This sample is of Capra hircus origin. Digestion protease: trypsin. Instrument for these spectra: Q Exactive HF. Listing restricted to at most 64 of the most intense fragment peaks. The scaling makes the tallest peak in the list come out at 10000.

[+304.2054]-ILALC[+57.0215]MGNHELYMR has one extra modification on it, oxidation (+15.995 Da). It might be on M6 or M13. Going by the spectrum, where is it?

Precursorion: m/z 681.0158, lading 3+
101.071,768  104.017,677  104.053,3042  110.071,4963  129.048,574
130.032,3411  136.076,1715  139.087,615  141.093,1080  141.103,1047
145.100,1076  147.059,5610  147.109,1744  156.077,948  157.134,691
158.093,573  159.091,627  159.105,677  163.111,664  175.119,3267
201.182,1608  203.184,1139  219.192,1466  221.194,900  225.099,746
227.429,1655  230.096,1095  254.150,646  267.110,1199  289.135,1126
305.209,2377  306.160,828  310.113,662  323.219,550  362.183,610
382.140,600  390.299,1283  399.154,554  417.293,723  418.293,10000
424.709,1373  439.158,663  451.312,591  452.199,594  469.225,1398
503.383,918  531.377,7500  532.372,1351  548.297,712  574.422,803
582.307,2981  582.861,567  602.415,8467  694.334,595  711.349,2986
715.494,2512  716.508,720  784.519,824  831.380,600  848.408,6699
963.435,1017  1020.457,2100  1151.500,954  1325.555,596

Judged by y4 at 582.307, y5 at 711.349 and y6 at 848.408, the fit is to M6 and not to M13. The site is M6, and the peptide is written [+304.2054]-ILALC[+57.0215]M[+15.9949]GNHELYMR.

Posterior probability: 99%
Peak identities: 175.119 y1, 306.160 y2, 469.225 y3, 582.307 y4, 711.349 y5, 848.408 y6, 424.709 y6(2+), 418.293 b1, 531.377 b2, 602.415 b3, 715.494 b4, 158.093 y1-17, 289.135 y2-17, 452.199 y3-17, 694.334 y5-17, 831.380 y6-17, 390.299 a1, 503.383 a2, 574.422 a3, 267.110 int. HE, 104.053 imm M, 110.071 imm H, 136.076 imm Y